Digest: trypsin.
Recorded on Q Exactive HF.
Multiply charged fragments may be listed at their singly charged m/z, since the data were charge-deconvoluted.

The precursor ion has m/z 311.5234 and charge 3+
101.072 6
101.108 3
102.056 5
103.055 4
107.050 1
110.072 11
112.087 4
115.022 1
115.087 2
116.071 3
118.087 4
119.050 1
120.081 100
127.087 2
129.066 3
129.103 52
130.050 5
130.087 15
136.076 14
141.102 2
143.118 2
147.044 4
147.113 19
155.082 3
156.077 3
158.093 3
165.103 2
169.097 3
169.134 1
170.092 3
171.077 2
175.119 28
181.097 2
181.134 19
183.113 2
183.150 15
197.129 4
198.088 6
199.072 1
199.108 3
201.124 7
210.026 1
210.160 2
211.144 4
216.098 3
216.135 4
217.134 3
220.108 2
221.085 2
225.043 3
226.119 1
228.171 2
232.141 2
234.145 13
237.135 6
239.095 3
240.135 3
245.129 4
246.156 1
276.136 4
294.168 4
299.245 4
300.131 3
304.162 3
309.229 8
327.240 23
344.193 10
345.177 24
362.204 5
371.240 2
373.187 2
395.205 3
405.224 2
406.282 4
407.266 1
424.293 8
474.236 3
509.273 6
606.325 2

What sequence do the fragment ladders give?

The precursor, m/z 311.5234 with charge state 3+, has neutral mass 931.548 Da.

Series: y; read from: C-terminus; start: water plus a proton (19.018):
y1 147.113: +128.095 = K
y2 234.145: +87.032 = S
y3 362.204: +128.059 = Q
y4 509.273: +147.069 = F
y5 606.325: +97.052 = P
Delta (MH+ - last y): 326.23 = a gap (residues unknown)

With a proton (1.007) as the starting point, the b ladder from the N-terminus reads:
b2 228.171: +227.164 = a gap, perhaps K + V
b3 327.240: +99.069 = V
b4 424.293: +97.053 = P

Partial sequence: <gap 227.164>VPFQSK.

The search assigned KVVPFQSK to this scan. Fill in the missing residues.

KV accounts for the 227.164 gap (calc. 227.163).
The peptide's calculated mass is 931.549 Da.

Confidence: 0.99
Identified fragments: [(147.113, "y1"), (234.145, "y2"), (362.204, "y3"), (509.273, "y4"), (606.325, "y5"), (228.171, "b2"), (327.240, "b3"), (424.293, "b4"), (129.103, "y1-H2O"), (130.087, "y1-NH3"), (216.135, "y2-H2O"), (344.193, "y3-H2O"), (345.177, "y3-NH3"), (210.160, "b2-H2O"), (211.144, "b2-NH3"), (309.229, "b3-H2O"), (406.282, "b4-H2O"), (407.266, "b4-NH3"), (101.108, "a1"), (299.245, "a3"), (169.134, "internal VP-CO"), (197.129, "internal VP"), (198.088, "internal QS-H2O"), (216.098, "internal QS"), (217.134, "internal PF-CO"), (245.129, "internal PF"), (276.136, "internal FQ"), (373.187, "internal PFQ"), (101.072, "Imm-Q"), (120.081, "Imm-F")]